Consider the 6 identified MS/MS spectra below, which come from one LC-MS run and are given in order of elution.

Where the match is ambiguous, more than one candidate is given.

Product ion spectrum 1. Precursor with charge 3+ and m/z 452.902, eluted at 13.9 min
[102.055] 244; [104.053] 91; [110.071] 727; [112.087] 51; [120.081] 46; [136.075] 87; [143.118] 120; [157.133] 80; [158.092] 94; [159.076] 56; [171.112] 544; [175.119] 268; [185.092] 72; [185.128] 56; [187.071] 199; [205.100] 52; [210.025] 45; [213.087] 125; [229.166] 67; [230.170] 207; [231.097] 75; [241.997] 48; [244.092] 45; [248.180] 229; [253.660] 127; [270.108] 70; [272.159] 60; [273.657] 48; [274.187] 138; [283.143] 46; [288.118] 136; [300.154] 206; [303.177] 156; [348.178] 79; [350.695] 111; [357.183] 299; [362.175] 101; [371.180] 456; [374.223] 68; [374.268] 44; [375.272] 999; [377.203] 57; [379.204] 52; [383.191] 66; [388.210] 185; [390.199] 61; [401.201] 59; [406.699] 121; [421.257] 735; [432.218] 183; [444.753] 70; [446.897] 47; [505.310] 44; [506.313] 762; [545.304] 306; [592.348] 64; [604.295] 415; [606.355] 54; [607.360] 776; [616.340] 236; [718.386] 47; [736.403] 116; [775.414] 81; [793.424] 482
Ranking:
  [+229.1629]-C[+57.0215]VDHALEGAR - 0.99
Annotated peaks:
[102.055] 244 (immonium E); [104.053] 91 (n/a); [110.071] 727 (immonium H); [112.087] 51 (immonium R-NH3); [120.081] 46 (n/a); [136.075] 87 (n/a); [143.118] 120 (n/a); [157.133] 80 (n/a); [158.092] 94 (y1-NH3); [159.076] 56 (n/a); [171.112] 544 (n/a); [175.119] 268 (y1); [185.092] 72 (n/a); [185.128] 56 (n/a); [187.071] 199 (n/a); [205.100] 52 (n/a); [210.025] 45 (n/a); [213.087] 125 (n/a); [229.166] 67 (n/a); [230.170] 207 (intact tag); [231.097] 75 (n/a); [241.997] 48 (n/a); [244.092] 45 (n/a); [248.180] 229 (n/a); [253.660] 127 (n/a); [270.108] 70 (n/a); [272.159] 60 (n/a); [273.657] 48 (n/a); [274.187] 138 (n/a); [283.143] 46 (n/a); [288.118] 136 (n/a); [300.154] 206 (int LEG); [303.177] 156 (y3); [348.178] 79 (n/a); [350.695] 111 (n/a); [357.183] 299 (n/a); [362.175] 101 (b4-H2O 2+); [371.180] 456 (b4 2+); [374.223] 68 (n/a); [374.268] 44 (n/a); [375.272] 999 (n/a); [377.203] 57 (y7 2+); [379.204] 52 (n/a); [383.191] 66 (n/a); [388.210] 185 (n/a); [390.199] 61 (b1); [401.201] 59 (n/a); [406.699] 121 (b5 2+); [421.257] 735 (n/a); [432.218] 183 (y4); [444.753] 70 (n/a); [446.897] 47 (p-H2O 3+); [505.310] 44 (n/a); [506.313] 762 (n/a); [545.304] 306 (y5); [592.348] 64 (n/a); [604.295] 415 (b3); [606.355] 54 (n/a); [607.360] 776 (n/a); [616.340] 236 (y6); [718.386] 47 (n/a); [736.403] 116 (n/a); [775.414] 81 (n/a); [793.424] 482 (n/a)

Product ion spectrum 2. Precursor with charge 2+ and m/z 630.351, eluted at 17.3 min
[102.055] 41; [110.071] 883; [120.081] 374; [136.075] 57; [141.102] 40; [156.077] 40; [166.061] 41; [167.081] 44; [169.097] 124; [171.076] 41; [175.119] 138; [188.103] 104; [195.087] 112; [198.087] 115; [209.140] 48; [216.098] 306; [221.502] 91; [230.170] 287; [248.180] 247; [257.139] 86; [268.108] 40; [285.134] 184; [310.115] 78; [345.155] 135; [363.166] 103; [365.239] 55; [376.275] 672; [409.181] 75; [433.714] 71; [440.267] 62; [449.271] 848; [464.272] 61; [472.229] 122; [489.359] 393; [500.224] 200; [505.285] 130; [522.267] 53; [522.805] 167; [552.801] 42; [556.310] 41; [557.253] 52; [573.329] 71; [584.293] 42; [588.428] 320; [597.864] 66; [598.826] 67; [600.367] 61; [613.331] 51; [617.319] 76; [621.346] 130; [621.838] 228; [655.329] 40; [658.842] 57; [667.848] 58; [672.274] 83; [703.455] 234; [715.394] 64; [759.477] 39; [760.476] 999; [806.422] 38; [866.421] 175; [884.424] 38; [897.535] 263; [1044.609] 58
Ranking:
  NTFHGDVIK[+229.1629] - 0.99
Annotated peaks:
[102.055] 41 (n/a); [110.071] 883 (immonium H); [120.081] 374 (immonium F); [136.075] 57 (n/a); [141.102] 40 (n/a); [156.077] 40 (n/a); [166.061] 41 (n/a); [167.081] 44 (n/a); [169.097] 124 (n/a); [171.076] 41 (n/a); [175.119] 138 (n/a); [188.103] 104 (a2); [195.087] 112 (int HG); [198.087] 115 (b2-H2O); [209.140] 48 (n/a); [216.098] 306 (b2); [221.502] 91 (n/a); [230.170] 287 (intact tag); [248.180] 247 (n/a); [257.139] 86 (int FH-CO); [268.108] 40 (n/a); [285.134] 184 (int FH); [310.115] 78 (int HGD); [345.155] 135 (b3-H2O); [363.166] 103 (b3); [365.239] 55 (n/a); [376.275] 672 (y1); [409.181] 75 (int HGDV); [433.714] 71 (b8-H2O 2+); [440.267] 62 (y6-H2O 2+); [449.271] 848 (y6 2+); [464.272] 61 (n/a); [472.229] 122 (a4); [489.359] 393 (y2); [500.224] 200 (b4); [505.285] 130 (n/a); [522.267] 53 (n/a); [522.805] 167 (y7 2+); [552.801] 42 (n/a); [556.310] 41 (n/a); [557.253] 52 (n/a); [573.329] 71 (y8 2+); [584.293] 42 (n/a); [588.428] 320 (y3); [597.864] 66 (n/a); [598.826] 67 (n/a); [600.367] 61 (n/a); [613.331] 51 (n/a); [617.319] 76 (n/a); [621.346] 130 (p-H2O 2+); [621.838] 228 (p-NH3 2+); [655.329] 40 (n/a); [658.842] 57 (n/a); [667.848] 58 (n/a); [672.274] 83 (b6); [703.455] 234 (y4); [715.394] 64 (n/a); [759.477] 39 (n/a); [760.476] 999 (y5); [806.422] 38 (n/a); [866.421] 175 (b8-H2O); [884.424] 38 (b8); [897.535] 263 (y6); [1044.609] 58 (y7)

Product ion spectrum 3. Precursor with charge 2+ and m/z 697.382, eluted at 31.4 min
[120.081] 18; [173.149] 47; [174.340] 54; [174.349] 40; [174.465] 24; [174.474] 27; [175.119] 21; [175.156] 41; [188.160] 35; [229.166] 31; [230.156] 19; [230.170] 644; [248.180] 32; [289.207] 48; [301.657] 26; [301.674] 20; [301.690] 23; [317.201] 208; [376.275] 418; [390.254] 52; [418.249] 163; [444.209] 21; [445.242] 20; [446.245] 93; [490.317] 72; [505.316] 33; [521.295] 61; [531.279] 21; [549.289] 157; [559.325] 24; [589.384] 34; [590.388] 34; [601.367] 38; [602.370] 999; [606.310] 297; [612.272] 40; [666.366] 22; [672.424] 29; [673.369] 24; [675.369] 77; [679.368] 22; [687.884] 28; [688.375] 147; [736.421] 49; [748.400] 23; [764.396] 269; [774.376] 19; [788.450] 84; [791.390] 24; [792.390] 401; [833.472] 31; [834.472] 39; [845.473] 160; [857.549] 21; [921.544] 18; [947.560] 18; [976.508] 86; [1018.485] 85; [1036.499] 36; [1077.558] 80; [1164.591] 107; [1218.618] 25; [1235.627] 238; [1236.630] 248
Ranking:
  [+229.1629]-STMGWPEK[+229.1629] - 0.99
Annotated peaks:
[120.081] 18 (n/a); [173.149] 47 (n/a); [174.340] 54 (n/a); [174.349] 40 (n/a); [174.465] 24 (n/a); [174.474] 27 (n/a); [175.119] 21 (n/a); [175.156] 41 (n/a); [188.160] 35 (n/a); [229.166] 31 (n/a); [230.156] 19 (n/a); [230.170] 644 (intact tag); [248.180] 32 (n/a); [289.207] 48 (a1); [301.657] 26 (n/a); [301.674] 20 (n/a); [301.690] 23 (n/a); [317.201] 208 (b1); [376.275] 418 (y1); [390.254] 52 (a2); [418.249] 163 (b2); [444.209] 21 (n/a); [445.242] 20 (n/a); [446.245] 93 (n/a); [490.317] 72 (n/a); [505.316] 33 (y2); [521.295] 61 (a3); [531.279] 21 (b3-H2O); [549.289] 157 (b3); [559.325] 24 (n/a); [589.384] 34 (n/a); [590.388] 34 (n/a); [601.367] 38 (n/a); [602.370] 999 (y3); [606.310] 297 (b4); [612.272] 40 (n/a); [666.366] 22 (n/a); [672.424] 29 (n/a); [673.369] 24 (n/a); [675.369] 77 (n/a); [679.368] 22 (n/a); [687.884] 28 (n/a); [688.375] 147 (p-H2O 2+); [736.421] 49 (n/a); [748.400] 23 (n/a); [764.396] 269 (a5); [774.376] 19 (b5-H2O); [788.450] 84 (y4); [791.390] 24 (n/a); [792.390] 401 (b5); [833.472] 31 (n/a); [834.472] 39 (n/a); [845.473] 160 (y5); [857.549] 21 (n/a); [921.544] 18 (n/a); [947.560] 18 (n/a); [976.508] 86 (y6); [1018.485] 85 (b7); [1036.499] 36 (n/a); [1077.558] 80 (y7); [1164.591] 107 (n/a); [1218.618] 25 (n/a); [1235.627] 238 (n/a); [1236.630] 248 (n/a)

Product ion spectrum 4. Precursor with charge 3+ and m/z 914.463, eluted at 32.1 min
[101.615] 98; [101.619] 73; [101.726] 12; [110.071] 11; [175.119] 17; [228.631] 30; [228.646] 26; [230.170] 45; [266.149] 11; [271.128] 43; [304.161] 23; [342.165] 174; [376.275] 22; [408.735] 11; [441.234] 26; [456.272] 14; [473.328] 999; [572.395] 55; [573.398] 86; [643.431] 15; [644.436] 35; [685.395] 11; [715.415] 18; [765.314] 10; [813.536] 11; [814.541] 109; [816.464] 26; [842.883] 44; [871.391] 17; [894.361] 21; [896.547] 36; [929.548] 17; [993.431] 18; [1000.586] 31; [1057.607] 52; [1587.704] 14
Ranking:
  [+229.1629]-LGSVETIAGPPATTSHVEC[+57.0215]TAEER - 0.90
Annotated peaks:
[101.615] 98 (n/a); [101.619] 73 (n/a); [101.726] 12 (n/a); [110.071] 11 (immonium H); [175.119] 17 (y1); [228.631] 30 (n/a); [228.646] 26 (n/a); [230.170] 45 (intact tag); [266.149] 11 (n/a); [271.128] 43 (n/a); [304.161] 23 (y2); [342.165] 174 (n/a); [376.275] 22 (n/a); [408.735] 11 (n/a); [441.234] 26 (n/a); [456.272] 14 (n/a); [473.328] 999 (n/a); [572.395] 55 (n/a); [573.398] 86 (n/a); [643.431] 15 (n/a); [644.436] 35 (n/a); [685.395] 11 (n/a); [715.415] 18 (b5); [765.314] 10 (y6); [813.536] 11 (n/a); [814.541] 109 (n/a); [816.464] 26 (b6); [842.883] 44 (y15 2+); [871.391] 17 (y16 2+); [894.361] 21 (y7); [896.547] 36 (n/a); [929.548] 17 (b7); [993.431] 18 (y8); [1000.586] 31 (b8); [1057.607] 52 (b9); [1587.704] 14 (y14)

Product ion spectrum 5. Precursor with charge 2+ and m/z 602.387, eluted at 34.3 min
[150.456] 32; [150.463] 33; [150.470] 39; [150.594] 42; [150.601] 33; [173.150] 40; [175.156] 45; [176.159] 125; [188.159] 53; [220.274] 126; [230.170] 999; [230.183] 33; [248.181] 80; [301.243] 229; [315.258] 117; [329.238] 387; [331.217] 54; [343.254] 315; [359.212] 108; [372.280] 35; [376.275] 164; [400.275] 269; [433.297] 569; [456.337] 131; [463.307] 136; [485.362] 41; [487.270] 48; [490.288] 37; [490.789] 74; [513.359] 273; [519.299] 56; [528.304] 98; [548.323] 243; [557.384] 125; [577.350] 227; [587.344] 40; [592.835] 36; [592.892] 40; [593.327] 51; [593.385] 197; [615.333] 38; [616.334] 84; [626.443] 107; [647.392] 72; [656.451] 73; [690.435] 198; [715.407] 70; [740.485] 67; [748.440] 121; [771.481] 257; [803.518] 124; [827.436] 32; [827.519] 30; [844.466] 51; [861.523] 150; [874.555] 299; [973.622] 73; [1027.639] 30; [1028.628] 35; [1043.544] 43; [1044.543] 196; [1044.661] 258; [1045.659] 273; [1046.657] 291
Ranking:
  [+229.1629]-ILTVN[+0.9840]GK[+229.1629] - 0.99
Annotated peaks:
[150.456] 32 (n/a); [150.463] 33 (n/a); [150.470] 39 (n/a); [150.594] 42 (n/a); [150.601] 33 (n/a); [173.150] 40 (n/a); [175.156] 45 (n/a); [176.159] 125 (n/a); [188.159] 53 (n/a); [220.274] 126 (n/a); [230.170] 999 (intact tag); [230.183] 33 (n/a); [248.181] 80 (n/a); [301.243] 229 (n/a); [315.258] 117 (a1); [329.238] 387 (n/a); [331.217] 54 (n/a); [343.254] 315 (b1); [359.212] 108 (n/a); [372.280] 35 (n/a); [376.275] 164 (y1); [400.275] 269 (n/a); [433.297] 569 (y2); [456.337] 131 (b2); [463.307] 136 (n/a); [485.362] 41 (n/a); [487.270] 48 (n/a); [490.288] 37 (n/a); [490.789] 74 (n/a); [513.359] 273 (n/a); [519.299] 56 (n/a); [528.304] 98 (n/a); [548.323] 243 (y3); [557.384] 125 (b3); [577.350] 227 (n/a); [587.344] 40 (n/a); [592.835] 36 (n/a); [592.892] 40 (n/a); [593.327] 51 (n/a); [593.385] 197 (p-H2O 2+); [615.333] 38 (n/a); [616.334] 84 (n/a); [626.443] 107 (n/a); [647.392] 72 (y4); [656.451] 73 (b4); [690.435] 198 (n/a); [715.407] 70 (n/a); [740.485] 67 (n/a); [748.440] 121 (y5); [771.481] 257 (b5); [803.518] 124 (n/a); [827.436] 32 (n/a); [827.519] 30 (n/a); [844.466] 51 (n/a); [861.523] 150 (y6); [874.555] 299 (n/a); [973.622] 73 (n/a); [1027.639] 30 (n/a); [1028.628] 35 (n/a); [1043.544] 43 (n/a); [1044.543] 196 (n/a); [1044.661] 258 (n/a); [1045.659] 273 (n/a); [1046.657] 291 (n/a)

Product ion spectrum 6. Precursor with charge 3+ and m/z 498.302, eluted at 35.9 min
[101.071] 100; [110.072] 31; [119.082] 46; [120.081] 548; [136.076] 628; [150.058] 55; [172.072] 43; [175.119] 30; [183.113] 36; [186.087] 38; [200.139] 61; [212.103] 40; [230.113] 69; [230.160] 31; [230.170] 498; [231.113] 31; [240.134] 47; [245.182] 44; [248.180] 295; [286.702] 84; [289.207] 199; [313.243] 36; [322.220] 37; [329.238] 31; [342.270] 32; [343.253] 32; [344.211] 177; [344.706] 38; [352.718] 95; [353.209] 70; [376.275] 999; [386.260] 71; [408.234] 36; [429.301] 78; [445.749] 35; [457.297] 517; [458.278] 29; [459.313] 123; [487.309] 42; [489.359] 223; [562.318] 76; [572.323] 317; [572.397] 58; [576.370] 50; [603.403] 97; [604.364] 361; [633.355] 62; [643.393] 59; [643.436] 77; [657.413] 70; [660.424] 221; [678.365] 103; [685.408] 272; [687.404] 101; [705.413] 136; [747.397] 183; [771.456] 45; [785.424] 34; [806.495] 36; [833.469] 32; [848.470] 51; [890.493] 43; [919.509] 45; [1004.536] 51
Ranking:
  [+229.1629]-NLFTQGNIK[+229.1629] - 0.99
Annotated peaks:
[101.071] 100 (immonium Q); [110.072] 31 (n/a); [119.082] 46 (n/a); [120.081] 548 (immonium F); [136.076] 628 (n/a); [150.058] 55 (n/a); [172.072] 43 (int GN); [175.119] 30 (n/a); [183.113] 36 (n/a); [186.087] 38 (int QG); [200.139] 61 (n/a); [212.103] 40 (int TQ-H2O); [230.113] 69 (int TQ); [230.160] 31 (n/a); [230.170] 498 (intact tag); [231.113] 31 (n/a); [240.134] 47 (n/a); [245.182] 44 (y2 2+); [248.180] 295 (n/a); [286.702] 84 (n/a); [289.207] 199 (n/a); [313.243] 36 (n/a); [322.220] 37 (n/a); [329.238] 31 (n/a); [342.270] 32 (n/a); [343.253] 32 (n/a); [344.211] 177 (b1); [344.706] 38 (n/a); [352.718] 95 (n/a); [353.209] 70 (n/a); [376.275] 999 (y1); [386.260] 71 (n/a); [408.234] 36 (n/a); [429.301] 78 (a2); [445.749] 35 (n/a); [457.297] 517 (b2); [458.278] 29 (n/a); [459.313] 123 (n/a); [487.309] 42 (n/a); [489.359] 223 (y2); [562.318] 76 (n/a); [572.323] 317 (n/a); [572.397] 58 (n/a); [576.370] 50 (a3); [603.403] 97 (y3); [604.364] 361 (b3); [633.355] 62 (n/a); [643.393] 59 (y4-NH3); [643.436] 77 (n/a); [657.413] 70 (n/a); [660.424] 221 (y4); [678.365] 103 (n/a); [685.408] 272 (n/a); [687.404] 101 (b4-H2O); [705.413] 136 (b4); [747.397] 183 (n/a); [771.456] 45 (y5-NH3); [785.424] 34 (n/a); [806.495] 36 (n/a); [833.469] 32 (b5); [848.470] 51 (n/a); [890.493] 43 (b6); [919.509] 45 (n/a); [1004.536] 51 (b7)

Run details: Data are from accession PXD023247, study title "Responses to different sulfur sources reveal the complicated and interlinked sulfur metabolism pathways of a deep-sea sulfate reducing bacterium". The sample originates from Oceanidesulfovibrio marinus. Sample conditions: run type: fraction series; strain: CS1; material: cells. The sample was digested using trypsin. Instrument: Q Exactive Plus, HCD.